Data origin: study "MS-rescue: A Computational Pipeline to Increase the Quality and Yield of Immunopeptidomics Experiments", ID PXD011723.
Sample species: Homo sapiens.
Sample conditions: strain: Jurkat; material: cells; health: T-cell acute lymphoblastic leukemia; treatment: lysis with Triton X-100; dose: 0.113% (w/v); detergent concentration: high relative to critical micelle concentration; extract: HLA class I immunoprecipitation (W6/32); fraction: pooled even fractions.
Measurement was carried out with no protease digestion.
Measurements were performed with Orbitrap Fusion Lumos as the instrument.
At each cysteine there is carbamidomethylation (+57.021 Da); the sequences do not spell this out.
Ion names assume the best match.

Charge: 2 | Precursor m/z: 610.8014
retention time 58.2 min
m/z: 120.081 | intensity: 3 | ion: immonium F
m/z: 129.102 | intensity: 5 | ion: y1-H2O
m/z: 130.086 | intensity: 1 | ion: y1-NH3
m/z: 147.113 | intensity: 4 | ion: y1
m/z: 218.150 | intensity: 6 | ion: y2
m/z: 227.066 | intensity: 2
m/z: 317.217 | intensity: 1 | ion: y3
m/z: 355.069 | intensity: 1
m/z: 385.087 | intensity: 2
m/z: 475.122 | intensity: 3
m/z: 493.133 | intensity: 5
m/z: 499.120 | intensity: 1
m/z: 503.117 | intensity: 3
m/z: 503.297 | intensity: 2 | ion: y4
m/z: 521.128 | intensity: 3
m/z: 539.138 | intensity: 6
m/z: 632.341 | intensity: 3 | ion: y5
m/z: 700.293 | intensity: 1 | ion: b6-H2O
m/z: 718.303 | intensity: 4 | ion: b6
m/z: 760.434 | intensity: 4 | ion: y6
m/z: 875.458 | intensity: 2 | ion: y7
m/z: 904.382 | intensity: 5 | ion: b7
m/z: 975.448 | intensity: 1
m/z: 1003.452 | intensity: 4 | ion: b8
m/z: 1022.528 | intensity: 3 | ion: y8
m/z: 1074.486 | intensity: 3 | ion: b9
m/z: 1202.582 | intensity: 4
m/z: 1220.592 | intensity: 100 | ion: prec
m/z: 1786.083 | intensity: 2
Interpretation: (-17.03)-QSFDKEWVAK
Chance of being right: 0.99
Next best: -
Calculated monoisotopic mass: 1219.5873 Da
Error: +0.7 ppm
Matched intensity: 83%
Protein: Cytochrome c oxidase subunit 4 isoform 1, mitochondrial (COX4I1, P13073)
Position in protein: 131-140
Organism: Homo sapiens
Observed mass: 1219.588 Da
Order not fixed by the main ion series: Q1-S2